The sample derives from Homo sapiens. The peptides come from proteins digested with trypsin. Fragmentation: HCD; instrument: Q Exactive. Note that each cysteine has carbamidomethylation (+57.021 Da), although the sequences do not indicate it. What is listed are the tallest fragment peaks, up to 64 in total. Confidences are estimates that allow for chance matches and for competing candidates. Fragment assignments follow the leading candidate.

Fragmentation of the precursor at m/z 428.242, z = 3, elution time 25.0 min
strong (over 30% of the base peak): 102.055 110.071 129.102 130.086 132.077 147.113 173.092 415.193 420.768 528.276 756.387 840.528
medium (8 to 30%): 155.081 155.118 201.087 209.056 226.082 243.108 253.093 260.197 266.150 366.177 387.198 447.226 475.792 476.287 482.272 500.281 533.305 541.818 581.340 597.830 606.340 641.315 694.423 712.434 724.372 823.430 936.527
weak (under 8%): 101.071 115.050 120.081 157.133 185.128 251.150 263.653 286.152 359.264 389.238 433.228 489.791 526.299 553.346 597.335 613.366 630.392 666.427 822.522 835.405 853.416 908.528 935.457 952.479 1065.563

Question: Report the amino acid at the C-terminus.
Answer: K = lysine.

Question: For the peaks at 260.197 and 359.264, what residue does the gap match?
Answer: A residue mass of 99.068, that of valine (V), matches the observed gap of 99.067.

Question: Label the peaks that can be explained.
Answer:
* 147.11 = y1 +K
* 260.20 = y2 +L
* 359.26 = y3 +V
* 630.39 = y5 +RD
* 840.53 = y7 +PI
* 420.77 = y7²⁺
* 541.82 = y9²⁺ +NQ
* 606.34 = y10²⁺ +E
* 201.09 = b2 +AE
* 129.10 = y1-H2O
* 130.09 = y1-NH3
* 613.37 = y5-NH3
* 822.52 = y7-H2O
* 475.79 = y8-H2O²⁺
* 476.29 = y8-NH3²⁺
* 533.31 = y9-NH3²⁺
* 597.34 = y10-H2O²⁺
* 597.83 = y10-NH3²⁺
* 173.09 = a2
* 243.11 = int. NQ
* 482.27 = int. PIRD
* 581.34 = int. PIRDV
* 694.42 = int. PIRDVL
* 101.07 = Imm-Q
* 102.06 = Imm-E

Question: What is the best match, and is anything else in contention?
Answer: AENQPIRDVLK [99%]
Likely interfering peptide: REELLDHLEK [z=3] - b2 286.15, y3 389.24, b3 415.19, y4 526.30, b4 528.28, b6 756.39